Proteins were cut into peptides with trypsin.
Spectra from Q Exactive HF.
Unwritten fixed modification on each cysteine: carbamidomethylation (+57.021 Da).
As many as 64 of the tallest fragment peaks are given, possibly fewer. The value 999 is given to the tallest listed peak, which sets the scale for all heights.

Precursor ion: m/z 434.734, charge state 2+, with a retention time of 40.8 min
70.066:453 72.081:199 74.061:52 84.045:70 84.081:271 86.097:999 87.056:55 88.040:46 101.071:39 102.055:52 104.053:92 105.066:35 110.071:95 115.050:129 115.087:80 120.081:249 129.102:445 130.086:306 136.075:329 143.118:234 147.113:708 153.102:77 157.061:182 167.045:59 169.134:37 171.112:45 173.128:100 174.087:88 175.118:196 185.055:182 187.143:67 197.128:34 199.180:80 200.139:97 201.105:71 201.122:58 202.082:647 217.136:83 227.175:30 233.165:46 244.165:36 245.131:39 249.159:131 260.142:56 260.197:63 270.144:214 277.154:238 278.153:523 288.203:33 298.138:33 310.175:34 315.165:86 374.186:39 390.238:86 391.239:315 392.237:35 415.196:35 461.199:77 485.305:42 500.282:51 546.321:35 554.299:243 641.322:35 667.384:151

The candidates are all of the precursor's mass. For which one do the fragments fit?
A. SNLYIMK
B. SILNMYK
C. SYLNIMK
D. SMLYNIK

A (SNLYIMK).

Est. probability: 99%
Peaks accounted for:
147.113: y1
278.153: y2
391.239: y3
554.299: y4
667.384: y5
202.082: b2
315.165: b3
129.102: y1-H2O
130.086: y1-NH3
260.142: y2-H2O
185.055: b2-NH3
298.138: b3-NH3
461.199: b4-NH3
174.087: a2
217.136: int IM-CO
245.131: int IM
249.159: int LY-CO
277.154: int LY
390.238: int LYI
84.081: immonium K-NH3
86.097: immonium L/I
87.056: immonium N
104.053: immonium M
136.075: immonium Y